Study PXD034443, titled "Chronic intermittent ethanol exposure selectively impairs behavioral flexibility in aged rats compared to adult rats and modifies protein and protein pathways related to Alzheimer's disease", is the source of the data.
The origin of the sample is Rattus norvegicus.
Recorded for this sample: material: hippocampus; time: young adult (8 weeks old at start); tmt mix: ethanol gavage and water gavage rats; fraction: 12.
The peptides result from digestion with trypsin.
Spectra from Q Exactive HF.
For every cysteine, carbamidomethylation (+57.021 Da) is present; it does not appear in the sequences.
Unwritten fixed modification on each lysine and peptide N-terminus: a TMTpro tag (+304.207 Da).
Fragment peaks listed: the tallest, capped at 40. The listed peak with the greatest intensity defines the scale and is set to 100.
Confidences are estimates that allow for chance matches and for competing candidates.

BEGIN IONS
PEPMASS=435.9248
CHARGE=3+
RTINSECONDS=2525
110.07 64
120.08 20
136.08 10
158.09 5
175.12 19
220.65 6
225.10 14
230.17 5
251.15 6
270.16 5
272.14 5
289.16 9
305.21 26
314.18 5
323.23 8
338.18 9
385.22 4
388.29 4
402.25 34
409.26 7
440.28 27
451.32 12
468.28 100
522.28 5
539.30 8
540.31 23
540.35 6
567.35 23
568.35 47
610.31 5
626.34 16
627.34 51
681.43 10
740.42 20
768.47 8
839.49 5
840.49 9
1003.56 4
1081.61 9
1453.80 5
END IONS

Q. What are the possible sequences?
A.
- YVISHLNR, probability 99%

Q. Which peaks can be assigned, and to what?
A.
468.28: b1
110.07: imm. H
402.25: y3
440.28: a1
305.21: intact tag
567.35: b2
175.12: y1
626.34: y5
225.10: int SH
136.08: imm. Y
289.16: y2
338.18: int ISH
539.30: y4
251.15: int HL
522.28: y4-NH3
272.14: y2-NH3
270.16: y4^2
158.09: y1-NH3
385.22: y3-NH3

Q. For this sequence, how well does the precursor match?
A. Error in ppm: 0.0 (calculated m/z 435.9248).